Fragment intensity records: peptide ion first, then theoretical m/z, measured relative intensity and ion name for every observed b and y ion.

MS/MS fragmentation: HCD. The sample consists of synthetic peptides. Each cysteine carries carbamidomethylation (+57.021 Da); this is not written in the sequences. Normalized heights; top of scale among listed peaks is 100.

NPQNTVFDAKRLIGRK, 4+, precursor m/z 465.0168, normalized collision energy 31
147.113  5% y_1
212.103  2% b_2
314.550  15% y_8^3
340.162  5% b_3
352.893  3% y_9^3
360.235  1% y_3
371.756  2% y_6^2
401.916  15% y_10^3
434.938  3% y_11^3
435.803  4% y_7^2
454.204  3% b_4
468.621  3% y_12^3
471.322  22% y_8^2
506.635  4% y_13^3
528.835  34% y_9^2
549.321  1% y_14^3
555.252  13% b_5
581.672  6% y_15^3
602.370  100% y_10^2
651.904  8% y_11^2
654.321  1% b_6
702.428  3% y_12^2
759.449  3% y_13^2

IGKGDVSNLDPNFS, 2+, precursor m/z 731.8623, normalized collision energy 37
106.050  10% y_1
171.113  10% b_2
253.118  83% y_2
299.208  17% b_3
356.229  23% b_4
367.161  20% y_3
442.745  7% b_9^2
464.214  83% y_4
471.256  67% b_5
500.259  10% b_10^2
570.325  70% b_6
579.241  7% y_5
657.357  27% b_7
771.400  60% b_8
884.484  30% b_9
999.511  100% b_10
1210.606  17% b_12

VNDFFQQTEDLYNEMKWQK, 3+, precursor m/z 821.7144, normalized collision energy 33
147.113  40% y_1
214.119  61% b_2
275.171  25% y_2
329.146  100% b_3
461.251  63% y_3
476.214  7% b_4
589.346  38% y_4
620.313  8% y_9^2
720.386  31% y_5
742.348  7% y_11^2
792.872  12% y_12^2
856.901  12% y_13^2
920.930  23% y_14^2
963.472  70% y_7
994.465  58% y_15^2
1067.999  10% y_16^2
1125.512  27% y_17^2
1126.535  48% y_8
1239.619  12% y_9
1354.646  24% y_10
1483.689  10% y_11
1584.736  9% y_12